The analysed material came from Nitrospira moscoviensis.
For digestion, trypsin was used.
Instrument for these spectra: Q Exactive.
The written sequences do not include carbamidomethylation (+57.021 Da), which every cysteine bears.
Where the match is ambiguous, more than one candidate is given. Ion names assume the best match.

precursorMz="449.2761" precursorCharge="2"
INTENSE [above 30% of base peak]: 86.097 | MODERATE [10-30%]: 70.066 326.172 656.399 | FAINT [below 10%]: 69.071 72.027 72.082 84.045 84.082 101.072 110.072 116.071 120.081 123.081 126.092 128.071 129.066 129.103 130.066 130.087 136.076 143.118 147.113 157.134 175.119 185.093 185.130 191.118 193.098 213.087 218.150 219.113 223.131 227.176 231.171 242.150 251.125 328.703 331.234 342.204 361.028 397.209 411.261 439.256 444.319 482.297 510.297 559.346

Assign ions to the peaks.
147.113 y1 | 218.150 y2 | 331.234 y3 | 444.319 y4 | 559.346 y5 | 656.399 y6 | 328.703 y6(2+) | 129.066 b2 | 242.150 b3 | 129.103 y1-18 | 130.087 y1-17 | 101.072 a2 | 157.134 internal-LA-28 | 185.093 internal-PD-28 | 185.130 internal-LA | 213.087 internal-PD | 227.176 internal-LL | 326.172 internal-IPD | 342.204 internal-DLL | 439.256 internal-IPDL | 510.297 internal-PDLLA | 70.066 imm(P) | 84.082 imm(K-17) | 86.097 imm(L/I)

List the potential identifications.
AGIPDLLAK
Assignment confidence: 0.99

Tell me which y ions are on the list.
y1, y2, y3, y4, y5 and y6.

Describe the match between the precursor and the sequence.
The calculated m/z is 449.2738, so the error is +5.0 ppm.

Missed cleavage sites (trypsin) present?
No, none.